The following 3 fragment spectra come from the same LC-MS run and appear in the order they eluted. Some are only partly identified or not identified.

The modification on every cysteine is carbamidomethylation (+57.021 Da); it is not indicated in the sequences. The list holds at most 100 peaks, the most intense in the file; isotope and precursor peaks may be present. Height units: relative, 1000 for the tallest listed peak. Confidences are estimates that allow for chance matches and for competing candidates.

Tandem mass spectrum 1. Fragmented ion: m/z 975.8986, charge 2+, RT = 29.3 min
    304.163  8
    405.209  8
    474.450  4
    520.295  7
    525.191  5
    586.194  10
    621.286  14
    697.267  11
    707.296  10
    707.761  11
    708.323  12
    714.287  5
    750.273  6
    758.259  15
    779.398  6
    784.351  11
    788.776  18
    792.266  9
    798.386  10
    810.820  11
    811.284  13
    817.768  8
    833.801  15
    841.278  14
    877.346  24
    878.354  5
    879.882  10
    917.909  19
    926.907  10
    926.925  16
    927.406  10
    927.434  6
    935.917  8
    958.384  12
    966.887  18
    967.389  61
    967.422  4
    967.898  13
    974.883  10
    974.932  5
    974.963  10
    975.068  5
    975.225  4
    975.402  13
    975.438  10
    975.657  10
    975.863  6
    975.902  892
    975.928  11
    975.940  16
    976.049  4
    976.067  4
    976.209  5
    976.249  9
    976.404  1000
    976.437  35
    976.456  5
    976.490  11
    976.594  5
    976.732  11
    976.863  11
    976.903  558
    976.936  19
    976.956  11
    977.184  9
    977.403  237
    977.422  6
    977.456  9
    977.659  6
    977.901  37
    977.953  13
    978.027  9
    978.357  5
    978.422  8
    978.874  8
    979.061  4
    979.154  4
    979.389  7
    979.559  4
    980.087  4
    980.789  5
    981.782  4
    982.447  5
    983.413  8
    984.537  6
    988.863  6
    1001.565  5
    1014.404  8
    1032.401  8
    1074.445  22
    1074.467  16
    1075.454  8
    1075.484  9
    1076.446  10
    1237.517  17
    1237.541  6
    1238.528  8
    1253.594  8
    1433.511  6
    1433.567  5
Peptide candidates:
* KVY(ph)ENYPTY(ph)DLTER (0.90)
Formula: C81H121N19O33P2; Theoretical neutral mass: 1949.7849 Da; Mass error: -1.2 ppm; Species: Homo sapiens; Precursor neutral mass: 1949.783 Da
Explained peaks: 304.163 is y2, 405.209 is y3, 586.194 is internal VY(ph)EN, 697.267 is b5-NH3, 714.287 is b5, 877.346 is b6, 878.354 is b6 13C, 926.907 is parent-H3PO4 2+, 927.406 is parent-H3PO4 2+ 13C, 966.887 is parent-H2O 2+, 967.389 is parent-NH3 2+, 967.898 is parent-NH3 2+ 13C, 975.902 is parent 2+, 1074.445 is y8, 1075.454 is y8 13C, 1237.517 is y9, 1238.528 is y9 13C, 1433.511 is b10

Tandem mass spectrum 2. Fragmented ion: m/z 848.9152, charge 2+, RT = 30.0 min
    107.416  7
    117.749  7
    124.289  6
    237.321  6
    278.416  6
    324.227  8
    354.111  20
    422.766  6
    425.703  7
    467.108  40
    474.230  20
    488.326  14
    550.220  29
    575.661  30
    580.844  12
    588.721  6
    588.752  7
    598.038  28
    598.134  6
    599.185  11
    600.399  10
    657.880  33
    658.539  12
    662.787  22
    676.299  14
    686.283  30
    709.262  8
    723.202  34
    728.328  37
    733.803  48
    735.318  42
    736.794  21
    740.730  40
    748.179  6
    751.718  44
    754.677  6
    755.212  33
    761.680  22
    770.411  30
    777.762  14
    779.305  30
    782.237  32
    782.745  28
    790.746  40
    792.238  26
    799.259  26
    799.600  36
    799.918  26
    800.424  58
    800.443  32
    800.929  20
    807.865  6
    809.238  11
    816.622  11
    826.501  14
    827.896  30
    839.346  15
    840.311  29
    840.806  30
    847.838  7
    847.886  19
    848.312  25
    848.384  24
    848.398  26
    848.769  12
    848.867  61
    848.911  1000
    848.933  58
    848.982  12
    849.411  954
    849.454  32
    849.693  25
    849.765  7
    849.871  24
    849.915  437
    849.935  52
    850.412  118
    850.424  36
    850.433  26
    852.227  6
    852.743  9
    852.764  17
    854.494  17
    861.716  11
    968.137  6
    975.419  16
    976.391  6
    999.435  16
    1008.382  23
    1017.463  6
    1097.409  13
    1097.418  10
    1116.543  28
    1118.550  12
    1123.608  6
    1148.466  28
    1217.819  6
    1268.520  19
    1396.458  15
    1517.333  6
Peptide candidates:
* TESRS(ph)TEPELIQVK (0.20)
* TESRST(ph)EPELIQVK (0.20)
* T(ph)ESRSTEPELIQVK (0.15)
Precursor neutral mass: 1695.816 Da
Explained peaks (first sequence): 474.230 is b4, 600.399 is y5, 799.918 is parent-H3PO4 2+, 826.501 is y7, 848.911 is parent 2+, 849.411 is parent 2+ 13C, 999.435 is b9-H3PO4, 1097.418 is b9

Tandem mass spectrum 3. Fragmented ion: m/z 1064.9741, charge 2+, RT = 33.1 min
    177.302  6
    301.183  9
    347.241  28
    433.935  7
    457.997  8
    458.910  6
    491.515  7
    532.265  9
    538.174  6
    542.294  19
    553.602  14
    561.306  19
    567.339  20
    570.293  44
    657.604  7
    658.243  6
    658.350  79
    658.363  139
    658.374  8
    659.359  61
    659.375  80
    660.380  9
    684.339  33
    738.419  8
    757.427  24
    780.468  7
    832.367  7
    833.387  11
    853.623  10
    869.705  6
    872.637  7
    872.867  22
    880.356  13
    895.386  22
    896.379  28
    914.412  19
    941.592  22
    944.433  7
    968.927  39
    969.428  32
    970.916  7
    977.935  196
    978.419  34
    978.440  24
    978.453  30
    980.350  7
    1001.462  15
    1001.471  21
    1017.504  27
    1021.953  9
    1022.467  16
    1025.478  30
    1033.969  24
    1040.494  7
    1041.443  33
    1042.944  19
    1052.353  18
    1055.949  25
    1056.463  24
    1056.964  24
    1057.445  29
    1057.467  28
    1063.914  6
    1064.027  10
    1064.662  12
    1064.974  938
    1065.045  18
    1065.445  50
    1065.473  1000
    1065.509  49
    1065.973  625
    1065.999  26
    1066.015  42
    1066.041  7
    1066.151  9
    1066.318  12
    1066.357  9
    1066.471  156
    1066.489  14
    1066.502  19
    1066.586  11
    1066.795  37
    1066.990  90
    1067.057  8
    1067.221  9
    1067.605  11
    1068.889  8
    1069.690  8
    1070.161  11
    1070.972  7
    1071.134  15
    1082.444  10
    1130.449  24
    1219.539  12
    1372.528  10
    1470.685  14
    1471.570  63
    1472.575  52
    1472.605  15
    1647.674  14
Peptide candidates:
* SSPLGQNDNSEY(ph)VPM(ox)LPGK (0.60)
* SSPLGQNDNS(ph)EYVPM(ox)LPGK (0.25)
Species: Homo sapiens; Precursor neutral mass: 2127.934 Da
Explained peaks (first sequence): 301.183 is y3, 542.294 is a6, 561.306 is y5, 570.293 is b6, 658.363 is y6, 684.339 is b7, 757.427 is y7, 872.867 is y15 2+, 895.386 is b9-H2O, 896.379 is b9-NH3, 968.927 is y17-H2O 2+, 969.428 is y17-H2O 2+ 13C, 977.935 is y17 2+, 978.440 is y17 2+ 13C, 1055.949 is parent-H2O 2+, 1064.974 is parent 2+, 1065.473 is parent 2+ 13C, 1065.509 is y9-CH4SO, 1065.973 is parent 2+ 13C2, 1372.528 is b12, 1471.570 is b13, 1472.575 is b13 13C

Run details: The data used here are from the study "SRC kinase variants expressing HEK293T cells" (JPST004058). Organism: Homo sapiens. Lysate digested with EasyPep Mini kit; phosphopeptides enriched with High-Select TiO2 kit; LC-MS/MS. Conditions of this sample: strain: HEK293T; material: cell lysate; extract: TiO2 phosphopeptide enrichment. The proteins underwent trypsin digestion.